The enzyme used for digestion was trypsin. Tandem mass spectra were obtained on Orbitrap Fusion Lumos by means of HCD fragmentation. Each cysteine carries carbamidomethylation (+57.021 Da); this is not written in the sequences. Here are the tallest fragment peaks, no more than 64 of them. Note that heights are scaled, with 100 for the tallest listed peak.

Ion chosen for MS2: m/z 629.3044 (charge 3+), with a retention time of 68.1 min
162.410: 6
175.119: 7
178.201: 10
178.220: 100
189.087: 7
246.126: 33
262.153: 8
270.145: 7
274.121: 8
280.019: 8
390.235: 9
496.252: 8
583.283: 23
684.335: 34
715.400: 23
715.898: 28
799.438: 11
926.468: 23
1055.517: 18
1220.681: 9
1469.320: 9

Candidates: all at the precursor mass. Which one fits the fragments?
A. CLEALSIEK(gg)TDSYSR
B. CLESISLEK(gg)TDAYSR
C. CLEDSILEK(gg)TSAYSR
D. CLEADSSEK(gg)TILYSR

C: CLEDSILEK(gg)TSAYSR.

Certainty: 0.99
Ions assigned: 175.119 (y1); 262.153 (y2); 496.252 (y4); 583.283 (y5); 684.335 (y6); 926.468 (y7); 1055.517 (y8); 274.121 (b2); 246.126 (a2); 189.087 (TS internal)